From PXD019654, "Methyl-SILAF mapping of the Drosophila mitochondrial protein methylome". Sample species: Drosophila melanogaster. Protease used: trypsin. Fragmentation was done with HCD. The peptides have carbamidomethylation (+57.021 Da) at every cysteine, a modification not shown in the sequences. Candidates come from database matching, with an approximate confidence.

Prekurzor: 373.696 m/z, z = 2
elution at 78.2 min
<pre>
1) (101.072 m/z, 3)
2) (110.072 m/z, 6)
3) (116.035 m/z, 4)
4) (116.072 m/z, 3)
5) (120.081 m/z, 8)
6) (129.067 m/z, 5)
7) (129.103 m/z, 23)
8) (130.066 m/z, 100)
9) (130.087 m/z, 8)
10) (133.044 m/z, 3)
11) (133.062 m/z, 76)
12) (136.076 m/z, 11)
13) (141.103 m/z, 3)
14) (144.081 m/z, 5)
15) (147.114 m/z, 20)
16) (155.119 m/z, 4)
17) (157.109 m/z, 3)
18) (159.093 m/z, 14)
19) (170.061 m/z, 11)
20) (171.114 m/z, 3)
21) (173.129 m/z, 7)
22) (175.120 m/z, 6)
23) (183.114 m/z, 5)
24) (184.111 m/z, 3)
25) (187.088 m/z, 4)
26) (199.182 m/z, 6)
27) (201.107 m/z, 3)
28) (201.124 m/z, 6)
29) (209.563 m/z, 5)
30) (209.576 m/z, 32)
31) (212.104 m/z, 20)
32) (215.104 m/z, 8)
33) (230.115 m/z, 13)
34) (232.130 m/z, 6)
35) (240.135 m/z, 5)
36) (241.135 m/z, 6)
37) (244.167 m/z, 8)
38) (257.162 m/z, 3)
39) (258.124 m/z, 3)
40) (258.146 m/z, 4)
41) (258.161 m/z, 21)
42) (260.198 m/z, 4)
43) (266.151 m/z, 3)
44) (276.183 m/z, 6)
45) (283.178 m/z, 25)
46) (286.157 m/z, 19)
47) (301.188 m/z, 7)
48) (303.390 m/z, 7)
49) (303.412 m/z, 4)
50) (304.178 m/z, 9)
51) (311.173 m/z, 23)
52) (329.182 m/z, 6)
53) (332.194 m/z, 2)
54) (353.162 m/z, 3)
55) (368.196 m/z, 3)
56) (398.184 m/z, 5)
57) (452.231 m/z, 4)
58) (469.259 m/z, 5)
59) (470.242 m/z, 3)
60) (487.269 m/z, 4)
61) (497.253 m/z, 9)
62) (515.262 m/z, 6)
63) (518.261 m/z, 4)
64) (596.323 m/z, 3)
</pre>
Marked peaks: y1 133.062, b4-H2O 311.173, b3-H2O 212.104, W immonium 159.093, b3 230.115, b5-H2O 497.253, y2-NH3 215.104, a4 301.188, y2 232.130, b5 515.262, b4 329.182, int GTV-H2O 240.135, b2 129.067, int GTV 258.146, a5 487.269, y1-NH3 116.035, a2 101.072, b6-H2O 596.323
Proposed peptide: AGTVWVN, high
Monoisotopic mass: 745.3759 Da | Matched intensity: 33% | Cleavages seen: 5 of 6 | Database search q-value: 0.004 | Termini: one end was not made by the enzyme